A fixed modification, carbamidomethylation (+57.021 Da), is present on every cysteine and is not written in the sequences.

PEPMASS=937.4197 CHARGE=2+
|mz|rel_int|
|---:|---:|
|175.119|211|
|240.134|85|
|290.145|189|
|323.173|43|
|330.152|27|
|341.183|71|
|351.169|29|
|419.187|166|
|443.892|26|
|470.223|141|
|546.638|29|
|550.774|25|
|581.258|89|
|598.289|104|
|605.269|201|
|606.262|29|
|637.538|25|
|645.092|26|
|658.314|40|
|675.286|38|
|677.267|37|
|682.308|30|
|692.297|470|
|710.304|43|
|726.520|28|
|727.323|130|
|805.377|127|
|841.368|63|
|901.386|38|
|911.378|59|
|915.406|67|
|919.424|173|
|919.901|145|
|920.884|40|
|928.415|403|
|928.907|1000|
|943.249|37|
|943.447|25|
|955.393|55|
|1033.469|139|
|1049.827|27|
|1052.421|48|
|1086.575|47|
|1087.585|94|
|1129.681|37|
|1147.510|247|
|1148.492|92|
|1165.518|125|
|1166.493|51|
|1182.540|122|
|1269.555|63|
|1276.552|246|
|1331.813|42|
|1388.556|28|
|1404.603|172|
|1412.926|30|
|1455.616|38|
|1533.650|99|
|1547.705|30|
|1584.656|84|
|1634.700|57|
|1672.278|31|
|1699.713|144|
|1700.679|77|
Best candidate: [Gln->pyro-Glu]-QKTEQENNNLSWEDR
Probability correct: 0.99
Not ruled out: none
Chemical formula: C77H116N24O31
Calculated mass: 1872.8238 Da
Backbone bonds with an ion: 13 of 14
Protein match: Pre-mRNA-splicing factor cwf22 (cwf22, Q9P6R9)
Residues: 34-48
Species: Schizosaccharomyces pombe
Ions assigned: 175.119 (y1), 290.145 (y2), 419.187 (y3), 605.269 (y4), 692.297 (y5), 805.377 (y6), 919.424 (y7), 1033.469 (y8), 1147.510 (y9), 1276.552 (y10), 1404.603 (y11), 1533.650 (y12), 1634.700 (y13), 240.134 (b2), 341.183 (b3), 470.223 (b4), 727.323 (b6), 841.368 (b7), 1182.540 (b10), 1269.555 (b11), 1699.713 (b14), 323.173 (b3-H2O), 581.258 (b5-NH3), 710.304 (b6-NH3), 1052.421 (b9-NH3), 1165.518 (b10-NH3), 928.415 (prec-H2O++), 928.907 (prec-NH3++)

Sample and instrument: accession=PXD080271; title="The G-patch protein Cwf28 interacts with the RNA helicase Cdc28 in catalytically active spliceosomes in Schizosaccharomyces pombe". The biological material was derived from Schizosaccharomyces pombe. Sample details: strain: h- cwf28-TAP::KanMX4; genotype: Cwf28 C-terminally TAP-tagged; material: tandem affinity purification eluate from cells; treatment: bait: Cwf28-TAP; medium: YE + 5S, 32 °C; extract: tandem affinity purification, tryptic digest. Digest: trypsin. Spectra were recorded on LTQ Orbitrap Elite using HCD fragmentation.